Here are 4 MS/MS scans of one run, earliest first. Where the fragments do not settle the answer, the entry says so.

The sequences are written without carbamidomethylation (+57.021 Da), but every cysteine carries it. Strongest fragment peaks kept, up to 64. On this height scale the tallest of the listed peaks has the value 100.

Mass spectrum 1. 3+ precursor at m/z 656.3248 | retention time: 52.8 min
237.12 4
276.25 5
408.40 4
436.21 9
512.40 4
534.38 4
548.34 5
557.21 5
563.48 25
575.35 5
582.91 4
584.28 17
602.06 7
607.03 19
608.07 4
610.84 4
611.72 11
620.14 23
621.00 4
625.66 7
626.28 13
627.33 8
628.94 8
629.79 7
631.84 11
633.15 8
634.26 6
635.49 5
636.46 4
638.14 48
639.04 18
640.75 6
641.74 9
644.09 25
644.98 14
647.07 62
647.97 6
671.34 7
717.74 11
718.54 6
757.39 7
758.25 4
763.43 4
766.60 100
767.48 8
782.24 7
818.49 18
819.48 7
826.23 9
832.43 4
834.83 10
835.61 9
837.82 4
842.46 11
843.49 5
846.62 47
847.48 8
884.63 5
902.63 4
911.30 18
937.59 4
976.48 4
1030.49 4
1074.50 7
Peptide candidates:
1) AQVHPPPDSTLFHEEEK[Label:13C(6)] (confident, 99%)
Identified fragments: 436.21 (b4), 563.48 (y9^2 or b11-H2O^2), 717.74 (y12^2), 766.60 (y13^2), 842.46 (b8), 884.63 (y15^2), 937.59 (y7), 1030.49 (b10)

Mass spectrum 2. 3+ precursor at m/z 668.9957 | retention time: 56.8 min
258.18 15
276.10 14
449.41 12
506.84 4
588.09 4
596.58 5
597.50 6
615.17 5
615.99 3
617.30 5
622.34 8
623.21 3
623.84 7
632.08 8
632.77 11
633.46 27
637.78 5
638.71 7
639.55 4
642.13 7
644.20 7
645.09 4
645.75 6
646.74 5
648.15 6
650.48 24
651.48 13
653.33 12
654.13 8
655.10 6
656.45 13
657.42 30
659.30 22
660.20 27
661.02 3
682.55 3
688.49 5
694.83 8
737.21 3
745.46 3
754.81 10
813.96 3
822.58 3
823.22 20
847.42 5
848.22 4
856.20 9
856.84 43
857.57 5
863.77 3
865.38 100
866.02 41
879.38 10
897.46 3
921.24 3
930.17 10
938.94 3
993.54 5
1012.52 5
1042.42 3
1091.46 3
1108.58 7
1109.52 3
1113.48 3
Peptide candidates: no confident match

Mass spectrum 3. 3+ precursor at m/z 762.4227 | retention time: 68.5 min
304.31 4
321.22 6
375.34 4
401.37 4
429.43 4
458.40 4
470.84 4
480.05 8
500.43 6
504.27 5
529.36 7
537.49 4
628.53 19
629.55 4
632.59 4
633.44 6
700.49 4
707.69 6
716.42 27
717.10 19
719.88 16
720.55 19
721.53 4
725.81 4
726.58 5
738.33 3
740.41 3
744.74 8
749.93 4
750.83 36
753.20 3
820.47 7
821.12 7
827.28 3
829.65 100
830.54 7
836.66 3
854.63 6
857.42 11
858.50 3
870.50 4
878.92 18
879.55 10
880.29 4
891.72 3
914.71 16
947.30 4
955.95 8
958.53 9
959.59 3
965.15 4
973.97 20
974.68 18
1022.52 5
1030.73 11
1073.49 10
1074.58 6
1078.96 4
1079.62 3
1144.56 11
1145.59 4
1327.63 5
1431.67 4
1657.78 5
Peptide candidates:
1) K[Label:13C(6)]PILAVPEPALADTHSEEISR[Label:13C(6)] (fairly confident, 90%)
Identified fragments: 458.40 (b4), 529.36 (b5), 628.53 (b6), 629.55 (b6 13C), 632.59 (y11^2), 716.42 (y13^2), 726.58 (y6), 820.47 (y15-H2O^2), 829.65 (y15^2), 836.66 (b8-H2O), 854.63 (b8), 878.92 (y16^2), 914.71 (y17^2), 1022.52 (b10), 1079.62 (y9), 1431.67 (y13), 1657.78 (y15)

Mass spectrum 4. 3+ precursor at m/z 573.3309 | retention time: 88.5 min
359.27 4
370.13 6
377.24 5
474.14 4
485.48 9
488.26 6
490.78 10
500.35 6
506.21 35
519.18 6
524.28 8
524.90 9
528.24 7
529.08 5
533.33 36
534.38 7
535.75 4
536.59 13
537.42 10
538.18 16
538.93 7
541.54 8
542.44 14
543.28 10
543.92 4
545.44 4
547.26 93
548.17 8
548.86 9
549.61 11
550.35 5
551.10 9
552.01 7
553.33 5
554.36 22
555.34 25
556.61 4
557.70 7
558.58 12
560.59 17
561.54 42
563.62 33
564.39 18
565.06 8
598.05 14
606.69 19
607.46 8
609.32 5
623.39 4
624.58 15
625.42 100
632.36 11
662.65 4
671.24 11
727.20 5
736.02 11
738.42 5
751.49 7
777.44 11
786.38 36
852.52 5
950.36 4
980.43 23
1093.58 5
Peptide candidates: no peptide assigned

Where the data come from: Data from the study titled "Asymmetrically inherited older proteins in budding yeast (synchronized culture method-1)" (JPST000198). The sample material stems from Saccharomyces cerevisiae. The study looks for older proteins that are asymmetrically kept by budding yeast mother cells during division. Cells were synchronized in G1 with alpha-factor mating pheromone, then grown through one cycle while newly made proteins were labelled with a stable isotope amino acid. Mother and daughter cells were then separated and analysed in three datasets, each split into fractions. Conditions of this sample: material: daughter cells; treatment: alpha-factor synchronization; time: one cell cycle after G1 release; fraction: fraction 6. Protein cleavage by trypsin. Analysis was carried out on LTQ Orbitrap. Fragments were measured at unit resolution, so match them within 0.5 m/z.